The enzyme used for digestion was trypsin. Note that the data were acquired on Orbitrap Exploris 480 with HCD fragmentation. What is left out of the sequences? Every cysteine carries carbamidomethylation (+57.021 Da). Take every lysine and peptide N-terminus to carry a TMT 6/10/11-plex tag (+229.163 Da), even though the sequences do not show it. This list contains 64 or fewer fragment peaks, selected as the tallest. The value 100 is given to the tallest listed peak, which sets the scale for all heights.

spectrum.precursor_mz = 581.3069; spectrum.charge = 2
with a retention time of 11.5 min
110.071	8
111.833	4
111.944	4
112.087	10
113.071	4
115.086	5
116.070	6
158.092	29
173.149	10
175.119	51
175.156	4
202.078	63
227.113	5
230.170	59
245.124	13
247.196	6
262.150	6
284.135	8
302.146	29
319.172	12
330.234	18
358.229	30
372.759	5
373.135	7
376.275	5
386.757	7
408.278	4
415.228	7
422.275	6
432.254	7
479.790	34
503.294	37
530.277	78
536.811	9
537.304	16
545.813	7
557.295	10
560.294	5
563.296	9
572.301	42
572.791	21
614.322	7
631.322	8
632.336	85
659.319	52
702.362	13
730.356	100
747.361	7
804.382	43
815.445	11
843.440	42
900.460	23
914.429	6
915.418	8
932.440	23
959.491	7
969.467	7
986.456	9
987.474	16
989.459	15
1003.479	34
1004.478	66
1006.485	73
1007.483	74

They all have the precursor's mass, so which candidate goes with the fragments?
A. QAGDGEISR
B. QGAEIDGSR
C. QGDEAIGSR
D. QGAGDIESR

Best fit: C
Matches (b and y ions) = 5 for A, 8 for B, 14 for C and 6 for D.

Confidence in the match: 99%
Annotation:
Imm-R-NH3	112.087
y1-NH3	158.092
y1	175.119
intact tag	230.170
y2-NH3	245.124
y2	262.150
y3-NH3	302.146
y3	319.172
a1	330.234
b1	358.229
GDEA internal	373.135
y4-NH3	415.228
y4	432.254
y5	503.294
b3	530.277
precursor-H2O^2	572.301
precursor-NH3^2	572.791
y6-H2O	614.322
a4	631.322
y6	632.336
b4	659.319
a5	702.362
b5	730.356
y7	747.361
y8	804.382
a6	815.445
b6	843.440
b7	900.460